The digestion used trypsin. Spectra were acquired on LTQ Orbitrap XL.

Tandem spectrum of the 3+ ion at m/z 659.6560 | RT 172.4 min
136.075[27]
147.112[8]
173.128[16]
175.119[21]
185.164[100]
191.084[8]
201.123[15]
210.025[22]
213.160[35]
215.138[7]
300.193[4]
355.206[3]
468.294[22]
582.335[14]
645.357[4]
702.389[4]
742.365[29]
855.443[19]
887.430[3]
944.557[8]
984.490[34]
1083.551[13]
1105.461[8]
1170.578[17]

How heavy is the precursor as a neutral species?
Take the m/z, subtract 1.00728, multiply what remains by 3, and you get 1975.946 Da.

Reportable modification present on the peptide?
Yes, this peptide has carbamidomethylation on C13.

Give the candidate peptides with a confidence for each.
VLSMGGDFSVELC[Carbamidomethyl]GGIHAK
Match probability: 99%

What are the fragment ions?
ion	m/z
a2	185.164
b2	213.160
y9	984.490
y7	742.365
y4	468.294
y8	855.443
y11	1170.578
y2-17	201.123
y6	582.335
y10	1083.551
y1	147.112
b3	300.193
y3	355.206

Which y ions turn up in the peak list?
y1, y3, y4, y6, y7, y8, y9, y10 and y11.